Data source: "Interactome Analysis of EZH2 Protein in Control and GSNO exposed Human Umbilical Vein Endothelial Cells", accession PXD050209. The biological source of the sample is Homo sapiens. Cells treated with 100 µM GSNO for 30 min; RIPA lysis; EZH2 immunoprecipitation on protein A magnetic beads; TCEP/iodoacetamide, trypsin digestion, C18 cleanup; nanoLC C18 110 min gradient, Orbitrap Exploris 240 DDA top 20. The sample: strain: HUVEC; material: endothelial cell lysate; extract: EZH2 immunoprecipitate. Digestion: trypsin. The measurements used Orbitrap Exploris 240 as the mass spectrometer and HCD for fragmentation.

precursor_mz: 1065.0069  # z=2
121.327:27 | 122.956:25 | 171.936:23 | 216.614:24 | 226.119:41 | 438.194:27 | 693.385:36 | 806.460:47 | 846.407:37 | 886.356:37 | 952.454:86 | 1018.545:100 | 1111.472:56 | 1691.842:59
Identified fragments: {"y7": 693.385, "y8": 806.460, "y10": 1018.545, "y16": 1691.842, "y16^2": 846.407, "y18^2": 952.454, "b2": 226.119, "b4": 438.194, "b10": 1111.472}
Assignment: PQPDPNAEFDPDLPGGGLHR (probable, 90%)
Modified residues: none; Molecular formula: C93H137N27O31; Explained intensity: 78%; Cleavages seen: 5 of 19; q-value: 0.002; Source protein: Zinc finger protein 593 (ZNF593, O00488); Position in protein: 43-62; Species: Homo sapiens; Residues whose order the peaks leave open: P1-Q2, P3-D4, P5-D10, P11-D12, P14-R20